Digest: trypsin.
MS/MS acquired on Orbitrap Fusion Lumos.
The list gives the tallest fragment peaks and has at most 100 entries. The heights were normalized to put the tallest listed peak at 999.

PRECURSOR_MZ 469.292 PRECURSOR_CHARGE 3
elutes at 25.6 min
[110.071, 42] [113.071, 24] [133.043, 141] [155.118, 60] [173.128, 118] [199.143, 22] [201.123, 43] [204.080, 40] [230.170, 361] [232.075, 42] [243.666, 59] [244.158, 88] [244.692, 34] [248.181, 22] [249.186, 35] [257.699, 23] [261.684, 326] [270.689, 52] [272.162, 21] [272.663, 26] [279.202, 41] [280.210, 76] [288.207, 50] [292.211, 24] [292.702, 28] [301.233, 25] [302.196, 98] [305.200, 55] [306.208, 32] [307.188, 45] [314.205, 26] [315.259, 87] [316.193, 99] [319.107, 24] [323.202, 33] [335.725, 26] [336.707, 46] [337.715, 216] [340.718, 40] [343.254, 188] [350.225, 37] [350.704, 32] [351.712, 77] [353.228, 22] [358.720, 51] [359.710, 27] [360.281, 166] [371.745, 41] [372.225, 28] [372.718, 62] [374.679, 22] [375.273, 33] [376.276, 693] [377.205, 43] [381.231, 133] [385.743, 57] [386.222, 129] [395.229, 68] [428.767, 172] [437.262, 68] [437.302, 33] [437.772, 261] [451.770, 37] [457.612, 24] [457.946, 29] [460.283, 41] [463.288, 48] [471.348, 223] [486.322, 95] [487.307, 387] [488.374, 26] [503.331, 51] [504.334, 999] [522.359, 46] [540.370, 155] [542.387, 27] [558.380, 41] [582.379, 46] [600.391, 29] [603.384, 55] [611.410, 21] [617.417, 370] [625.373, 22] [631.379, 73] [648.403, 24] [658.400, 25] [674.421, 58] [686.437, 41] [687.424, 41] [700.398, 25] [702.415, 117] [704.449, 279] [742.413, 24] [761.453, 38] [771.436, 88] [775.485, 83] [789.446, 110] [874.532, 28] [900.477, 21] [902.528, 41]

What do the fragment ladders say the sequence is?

A precursor at m/z 469.292 with charge 3+ means a neutral mass of 1404.854 Da.

Reading the y ions from the C-terminus, with water plus a proton (19.018) as the start:
y1 376.276: +357.258 = K(+229.16)
y2 504.334: +128.058 = Q
y3 617.417: +113.083 = L/I
y4 704.449: +87.032 = S
y5 775.485: +71.036 = A
From the end of the y ladder to the whole peptide (MH+): 630.38 = an open gap

b ions: N-terminus first, starting mass one proton (1.007):
b2 471.348: +470.341 = tentatively K(+229.16) + L/I, order unknown
b3 631.379: +160.031 = C(+57.02)
b4 702.415: +71.036 = A
b5 789.446: +87.031 = S
b6 902.528: +113.082 = L/I
Going from the last b ion to the whole peptide (MH+ minus water): 485.32 = tentatively K(+229.16) + Q, order unknown

That gives (470.341 Da)C[+57.0215]ASLQK[+229.1629]; these steps do not settle the rest. Leu and Ile weigh the same, so both are written L.

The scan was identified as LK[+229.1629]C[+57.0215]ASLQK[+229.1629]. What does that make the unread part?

The gap of 470.341 is LK[+229.1629], calculated 470.342.
Total: 1404.853 Da calculated, 1404.854 Da from the precursor.

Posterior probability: 0.99
Fragment annotation: 133.043 Imm-C(cam); 173.128 internal SL-CO; 201.123 internal SL; 204.080 internal C[+57.0215]A-CO; 230.170 whole tag; 232.075 internal C[+57.0215]A; 244.158 y_2-NH3++; 272.162 internal ASL; 307.188 b_3-H2O++; 316.193 b_3++; 319.107 internal C[+57.0215]AS; 351.712 b_4++; 376.276 y_1; 386.222 b_5-H2O++; 395.229 b_5++; 451.770 b_6++; 463.288 prec-H2O+++; 471.348 b_2; 486.322 y_2-H2O; 487.307 y_2-NH3; 504.334 y_2; 600.391 y_3-NH3; 603.384 a_3; 617.417 y_3; 631.379 b_3; 674.421 a_4; 686.437 y_4-H2O; 687.424 y_4-NH3; 702.415 b_4; 704.449 y_4; 761.453 a_5; 771.436 b_5-H2O; 775.485 y_5; 789.446 b_5; 874.532 a_6; 902.528 b_6